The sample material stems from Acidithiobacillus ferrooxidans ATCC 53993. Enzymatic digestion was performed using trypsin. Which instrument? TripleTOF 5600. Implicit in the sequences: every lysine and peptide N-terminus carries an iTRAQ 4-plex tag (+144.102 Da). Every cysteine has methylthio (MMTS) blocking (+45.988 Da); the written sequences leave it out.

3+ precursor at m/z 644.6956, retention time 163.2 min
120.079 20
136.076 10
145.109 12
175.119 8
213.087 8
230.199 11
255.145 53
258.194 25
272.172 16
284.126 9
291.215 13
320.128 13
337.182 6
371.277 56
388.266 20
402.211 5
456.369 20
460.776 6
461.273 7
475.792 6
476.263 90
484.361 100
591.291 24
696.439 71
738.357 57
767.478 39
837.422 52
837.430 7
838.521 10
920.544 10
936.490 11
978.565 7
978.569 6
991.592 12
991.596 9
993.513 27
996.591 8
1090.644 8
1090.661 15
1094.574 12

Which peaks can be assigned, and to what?
immonium F (120.079) | whole tag (145.109) | y1 (175.119) | PD internal (213.087) | a1 (230.199) | y2-NH3 (255.145) | b1 (258.194) | y2 (272.172) | PDA internal (284.126) | b2 (371.277) | y3-NH3 (402.211) | a3 (456.369) | y4 (476.263) | b3 (484.361) | y5 (591.291) | b5 (696.439) | y6 (738.357) | b6 (767.478) | y7 (837.422) | b7 (838.521) | y8 (936.490) | b9-H2O (978.569) | y9 (993.513) | b9 (996.591) | y10 (1094.574)

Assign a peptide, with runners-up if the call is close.
LLLPDAATGVVFDGFPR
Estimated confidence: almost certain